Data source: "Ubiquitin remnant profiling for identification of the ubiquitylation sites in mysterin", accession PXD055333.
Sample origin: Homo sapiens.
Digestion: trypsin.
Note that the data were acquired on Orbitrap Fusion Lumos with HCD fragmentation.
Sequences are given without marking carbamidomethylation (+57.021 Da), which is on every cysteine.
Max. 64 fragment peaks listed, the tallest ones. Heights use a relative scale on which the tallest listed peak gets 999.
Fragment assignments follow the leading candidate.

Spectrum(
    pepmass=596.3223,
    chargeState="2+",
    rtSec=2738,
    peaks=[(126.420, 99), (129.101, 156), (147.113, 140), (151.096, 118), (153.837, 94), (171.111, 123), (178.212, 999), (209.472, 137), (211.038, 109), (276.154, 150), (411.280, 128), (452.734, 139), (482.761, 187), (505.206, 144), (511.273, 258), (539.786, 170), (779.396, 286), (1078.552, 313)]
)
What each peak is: {"y1 +K": 147.113, "y2 +E": 276.154, "y6": 779.396, "y7++ +K[GG]": 511.273, "y8 +G": 1078.552, "y8++": 539.786, "b2 +IG": 171.111, "y1-H2O": 129.101}
Likeliest peptide: IGK[GG]ENFIEK
P(correct): 0.99
Modified residues: a diglycine remnant of ubiquitin on K3
Molecular formula: C53H86N14O17
Error: +0.4 ppm
Matched intensity: 43%
Bonds covered: 5 of 8
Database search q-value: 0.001
Source protein: General vesicular transport factor p115 (USO1, O60763)
Residues: 572-580
Order not fixed by the main ion series: E4-I7